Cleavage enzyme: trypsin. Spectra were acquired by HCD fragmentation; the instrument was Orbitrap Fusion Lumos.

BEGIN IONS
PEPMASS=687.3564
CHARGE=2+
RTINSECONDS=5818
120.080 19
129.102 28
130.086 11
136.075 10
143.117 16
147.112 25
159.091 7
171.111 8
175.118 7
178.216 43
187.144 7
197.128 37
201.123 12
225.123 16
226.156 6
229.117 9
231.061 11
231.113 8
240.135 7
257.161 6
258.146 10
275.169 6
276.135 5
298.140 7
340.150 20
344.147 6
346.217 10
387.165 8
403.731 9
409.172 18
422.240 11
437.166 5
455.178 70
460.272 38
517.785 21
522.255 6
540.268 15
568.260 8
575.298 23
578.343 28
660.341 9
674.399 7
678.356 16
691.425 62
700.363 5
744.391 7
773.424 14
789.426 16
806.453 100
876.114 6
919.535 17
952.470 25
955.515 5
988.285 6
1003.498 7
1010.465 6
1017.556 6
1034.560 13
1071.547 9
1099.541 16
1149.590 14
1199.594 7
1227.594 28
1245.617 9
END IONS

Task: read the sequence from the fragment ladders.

For precursor m/z 687.3564 and charge 2+: neutral mass 1372.698 Da.

Starting from water plus a proton (19.018), the y series reads from the C-terminus:
y1 147.112: +128.094 = K
y2 275.169: +128.057 = Q
y3 422.240: +147.071 = F
y4 578.343: +156.103 = R
y5 691.425: +113.082 = L/I
y6 806.453: +115.028 = D
y7 919.535: +113.082 = L/I
y8 1034.560: +115.025 = D
y9 1149.590: +115.030 = D
From the final y ion to the whole peptide (MH+): 224.12 = a stretch of undetermined residues

b fragments, read from the N-terminus, starting with one proton (1.007):
b? 225.123: +224.116 = a stretch of undetermined residues
b? 340.150: +115.027 = D
b? 455.178: +115.028 = D
b? 568.260: +113.082 = L/I
b? 952.470: +384.210 = a stretch of undetermined residues
b? 1099.541: +147.071 = F
b? 1227.594: +128.053 = Q
MH+ - H2O - last b ion: 128.10 = K

Putting the steps together: [224.116]DDLDLRFQK. This is not a full sequence. L = Leu or Ile.

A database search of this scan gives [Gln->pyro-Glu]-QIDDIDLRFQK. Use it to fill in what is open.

224.116 = [Gln->pyro-Glu]-QI (calculated 224.116)
Whole peptide: calculated 1372.699 Da, measured 1372.698.

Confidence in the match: very strong, 99%
Peak annotations:
806.453 → y6
455.178 → b4
691.425 → y5
460.272 → y7++
197.128 → a2
1227.594 → b10
129.102 → y1-H2O
578.343 → y4
952.470 → b8
147.112 → y1
575.298 → y9++
517.785 → y8++
340.150 → b3
120.080 → imm(F)
919.535 → y7
678.356 → p-H2O++
789.426 → y6-NH3
1099.541 → b9
225.123 → b2
540.268 → a5
1149.590 → y9
1034.560 → y8
201.123 → int(ID-CO)
130.086 → y1-NH3
231.061 → int(DD)
422.240 → y3
346.217 → y5++
258.146 → y2-NH3
229.117 → int(ID)
1071.547 → a9
403.731 → y6++
568.260 → b5
674.399 → y5-NH3
257.161 → y2-H2O
344.147 → int(IDD)
275.169 → y2
437.166 → b4-H2O
276.135 → int(FQ)